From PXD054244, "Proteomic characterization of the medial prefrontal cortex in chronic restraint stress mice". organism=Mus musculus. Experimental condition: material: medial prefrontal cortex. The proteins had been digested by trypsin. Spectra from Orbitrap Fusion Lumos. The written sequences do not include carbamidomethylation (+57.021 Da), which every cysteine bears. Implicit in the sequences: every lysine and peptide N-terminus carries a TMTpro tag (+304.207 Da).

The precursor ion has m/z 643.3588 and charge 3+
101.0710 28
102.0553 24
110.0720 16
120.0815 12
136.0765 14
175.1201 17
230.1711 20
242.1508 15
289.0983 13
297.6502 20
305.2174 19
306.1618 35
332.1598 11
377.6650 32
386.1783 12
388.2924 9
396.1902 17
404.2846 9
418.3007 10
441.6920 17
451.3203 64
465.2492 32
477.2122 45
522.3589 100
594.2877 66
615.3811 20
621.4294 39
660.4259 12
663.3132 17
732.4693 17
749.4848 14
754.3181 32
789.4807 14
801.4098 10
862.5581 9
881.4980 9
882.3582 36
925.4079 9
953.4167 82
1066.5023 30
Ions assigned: y1 +K = 451.3203, y2 +A = 522.3589, y3 +V = 621.4294, y4 +Q = 749.4848, y5 +L = 862.5581, b1 +C = 465.2492, b2 +E = 594.2877, b3 +C = 754.3181, b5 +QA = 953.4167, b6 +L = 1066.5023, LQ internal = 242.1508, CQ internal = 289.0983, imm(Q) = 101.0710, imm(E) = 102.0553, cleaved tag = 305.2174
Possible peptides:
  CECQALLQVAK (confidence 0.99)
Modifications: only the fixed ones
Formula: C70[13C]14H144N18[15N]4O24S2
Calculated monoisotopic mass: 1927.0516 Da
Precursor mass error: +1.5 ppm
Share of listed intensity explained: 56%
Residues the ladder does not order: Q4-A5